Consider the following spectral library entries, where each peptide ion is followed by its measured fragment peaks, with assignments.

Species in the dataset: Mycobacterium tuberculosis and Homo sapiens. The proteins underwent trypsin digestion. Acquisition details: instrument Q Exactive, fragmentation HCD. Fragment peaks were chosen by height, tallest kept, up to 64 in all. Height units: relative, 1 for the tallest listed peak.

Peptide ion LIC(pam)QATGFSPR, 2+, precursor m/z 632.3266
    101.071[0.200] [imm. Q]
    102.055[0.095]
    104.016[0.542]
    105.065[0.046]
    110.071[0.319]
    112.087[0.047] [imm. R-NH3]
    119.049[0.045]
    120.081[0.216] [imm. F]
    129.102[0.523]
    130.032[0.288]
    130.086[0.198]
    136.075[0.775]
    147.058[0.827]
    147.112[0.245]
    157.133[0.090]
    158.027[0.076]
    158.092[0.083] [y1-NH3]
    159.076[0.038] [internal TG]
    159.091[0.121]
    159.112[0.111]
    169.096[0.074]
    173.128[0.113]
    175.118[0.418] [y1]
    181.034[0.079]
    181.059[0.105]
    183.076[0.039]
    187.107[0.047]
    192.079[0.341]
    197.128[0.041]
    198.087[0.118]
    199.180[0.763] [a2]
    201.122[0.102]
    212.102[0.037]
    215.137[0.044]
    227.174[0.236] [b2]
    255.144[0.247] [y2-NH3]
    260.141[0.042] [internal IC(pam)-CO]
    260.196[0.072]
    272.170[0.301] [y2]
    288.135[0.041] [internal IC(pam)]
    303.111[0.291] [internal C(pam)Q]
    310.175[0.041]
    342.175[0.041] [y3-NH3]
    359.202[0.165] [y3]
    374.147[0.188] [internal C(pam)QA]
    506.269[0.095] [y4]
    519.244[0.042] [y9 2+]
    523.256[0.091]
    563.290[0.382] [y5]
    576.766[0.081]
    664.339[0.660] [y6]
    675.287[0.093]
    685.356[0.078]
    735.376[1.000] [y7]
    845.403[0.094]
    846.406[0.203] [y8-NH3]
    863.435[0.564] [y8]
    900.420[0.109]
    905.447[0.043] [b8]
    917.444[0.228]
    966.437[0.105]
    1004.498[0.047]
    1020.453[0.042] [y9-NH3]
    1037.480[0.975] [y9]
How sure: probable, 90%

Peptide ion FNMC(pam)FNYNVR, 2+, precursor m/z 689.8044
    100.112[0.053]
    101.071[0.059]
    102.055[0.040]
    103.054[0.057]
    104.016[0.152]
    104.053[0.045] [imm. M]
    110.071[0.116]
    120.081[1.000] [imm. F]
    127.050[0.103]
    129.102[0.203]
    130.032[0.046]
    130.065[0.033]
    130.086[0.061]
    136.075[0.197] [imm. Y]
    147.058[0.161]
    147.112[0.085]
    158.092[0.046] [y1-NH3]
    159.091[0.086]
    165.102[0.075]
    169.133[0.090]
    170.091[0.038]
    175.086[0.036]
    175.118[0.200] [y1]
    185.165[0.042]
    197.128[0.091]
    201.123[0.033]
    204.079[0.052]
    217.097[0.173]
    227.174[0.120]
    232.074[0.324]
    234.123[0.044] [a2]
    245.092[0.109] [b2-NH3]
    262.117[0.367] [b2]
    274.120[0.038]
    276.133[0.054]
    300.133[0.073]
    310.176[0.034]
    310.212[0.064]
    317.163[0.090]
    345.158[0.682]
    347.157[0.034]
    376.131[0.047] [b3-NH3]
    381.249[0.035]
    388.229[0.043] [y3]
    393.160[0.036] [b3]
    416.234[0.040]
    424.218[0.072]
    435.332[0.052]
    453.342[0.148]
    510.293[0.046]
    551.291[0.085] [y4]
    553.258[0.043]
    624.299[0.061]
    665.333[0.178] [y5]
    737.380[0.061]
    812.403[0.341] [y6]
    866.416[0.039]
    916.477[0.035]
    927.632[0.043]
    933.500[0.289]
    986.447[0.299] [y7]
    1117.489[0.161] [y8]
    1152.615[0.101]
    1242.499[0.047]
How sure: probable, 90%

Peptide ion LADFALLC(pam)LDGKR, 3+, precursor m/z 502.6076
    101.071[0.069]
    104.016[0.040]
    110.071[0.117]
    120.080[0.817] [imm. F]
    129.102[0.156]
    130.032[0.064]
    130.065[0.042]
    136.075[0.090]
    143.117[0.038]
    147.058[0.120]
    147.112[0.040]
    157.133[0.695] [a2]
    158.092[0.060] [y1-NH3]
    159.091[0.052]
    175.085[0.042]
    175.118[0.370] [y1]
    183.112[0.039]
    185.128[0.370] [b2]
    187.144[0.047]
    191.117[0.074] [internal FA-CO]
    199.180[0.148] [internal LL-CO]
    201.122[0.052]
    217.133[0.048]
    219.112[0.138] [internal FA]
    227.175[0.066] [internal LL]
    235.107[0.532] [internal DF-CO]
    245.128[0.067]
    260.142[0.076] [internal LC(pam)-CO]
    263.101[0.485] [internal DF]
    288.137[0.080] [internal LC(pam)]
    300.154[0.154] [b3]
    329.188[0.041]
    332.195[0.093] [internal FAL]
    334.138[0.754] [internal ADF]
    343.206[0.050] [y3-NH3]
    360.234[0.657] [y3]
    381.698[0.114] [y6 2+]
    405.175[0.131] [internal ADFA]
    438.240[0.113] [y7 2+]
    441.186[0.040]
    447.221[0.118] [b4]
    453.226[0.053]
    458.235[0.045] [y4-NH3]
    475.261[0.302] [y4]
    494.783[0.097] [y8 2+]
    518.255[0.077] [b5]
    530.302[0.094] [y9 2+]
    554.269[0.083]
    572.279[0.086]
    588.345[0.313] [y5]
    600.292[0.083]
    603.833[0.041] [y10 2+]
    666.353[0.049] [b12 2+]
    697.347[0.301]
    745.364[0.054] [y6-NH3]
    762.389[1.000] [y6]
    779.431[0.043]
    808.379[0.057]
    858.443[0.048] [y7-NH3]
    875.473[0.776] [y7]
    877.468[0.041]
    988.556[0.374] [y8]
    989.547[0.056]
    1059.594[0.220] [y9]
How sure: probable, 90%

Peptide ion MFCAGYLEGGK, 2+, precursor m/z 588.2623
    101.071[0.067]
    104.053[0.598] [imm. M]
    110.071[0.129]
    115.050[0.047] [internal GG]
    120.080[0.980] [imm. F]
    125.819[0.121]
    129.102[0.435] [y1-H2O]
    130.031[0.045]
    130.064[0.079]
    130.086[0.160] [y1-NH3]
    132.077[0.205]
    136.075[0.360] [imm. Y]
    141.065[0.071]
    147.058[0.065]
    147.112[0.076] [y1]
    158.092[0.068]
    169.060[0.058]
    175.118[0.183]
    181.061[0.054]
    186.087[0.777]
    186.122[0.063] [y2-H2O]
    193.096[0.078]
    201.123[0.058]
    204.134[0.059] [y2]
    206.099[0.466]
    215.138[0.073]
    217.097[0.051]
    223.089[0.064] [internal FC-CO]
    226.081[0.168]
    232.076[0.045]
    232.139[0.062]
    240.133[0.068]
    243.108[0.203]
    248.160[0.052]
    249.104[0.050]
    251.082[0.045] [internal FC]
    251.120[1.000] [a2]
    260.142[0.045]
    261.154[0.475] [y3]
    277.098[0.053]
    279.114[0.140] [b2]
    285.155[0.181]
    294.125[0.067]
    322.122[0.068] [internal FCA]
    349.147[0.052]
    367.141[0.064]
    372.184[0.120] [y4-H2O]
    390.196[0.220] [y4]
    395.138[0.051] [internal CAGY]
    503.278[0.315] [y5]
    634.358[0.064]
    663.312[0.068]
    721.395[0.131]
    723.358[0.189] [y7]
    739.359[0.132]
    792.429[0.333]
    794.398[0.187] [y8]
    834.464[0.148]
    852.441[0.073]
    891.492[0.211]
    897.407[0.430] [y9]
    933.530[0.061]
    990.571[0.114]
    1045.485[0.045]
How sure: secure, 99%